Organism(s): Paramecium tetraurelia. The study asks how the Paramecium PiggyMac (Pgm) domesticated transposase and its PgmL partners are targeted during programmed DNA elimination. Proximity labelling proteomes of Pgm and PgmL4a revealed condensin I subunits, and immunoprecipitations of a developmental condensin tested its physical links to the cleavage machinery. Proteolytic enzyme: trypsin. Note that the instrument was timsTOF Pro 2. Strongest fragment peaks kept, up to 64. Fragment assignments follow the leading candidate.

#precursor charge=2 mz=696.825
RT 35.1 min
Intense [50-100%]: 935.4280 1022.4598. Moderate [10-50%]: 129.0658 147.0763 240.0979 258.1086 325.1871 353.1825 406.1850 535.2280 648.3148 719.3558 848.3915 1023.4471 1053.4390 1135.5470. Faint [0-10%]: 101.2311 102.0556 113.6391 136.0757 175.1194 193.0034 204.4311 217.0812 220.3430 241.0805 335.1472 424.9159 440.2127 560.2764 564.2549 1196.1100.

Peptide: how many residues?
It contains 12 residues.

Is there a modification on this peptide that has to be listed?
Yes, this peptide has carbamidomethylation on C11.

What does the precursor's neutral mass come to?
The neutral mass is 1391.635 Da, from (m/z − 1.00728) × 2.

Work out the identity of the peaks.
102.0556 a(1); 175.1194 y(1); 217.0812 int. SE; 240.0979 b(2)-H2O; 241.0805 b(2)-NH3; 258.1086 b(2); 335.1472 y(2); 353.1825 b(3)-H2O; 406.1850 y(3); 440.2127 b(4)-H2O; 535.2280 y(4); 648.3148 y(5); 719.3558 y(6); 848.3915 y(7); 935.4280 y(8); 1022.4598 y(9); 1135.5470 y(10)

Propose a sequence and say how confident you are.
EQISSEALEAC[Carbamidomethyl]R
Match confidence: 0.99
Close rivals: -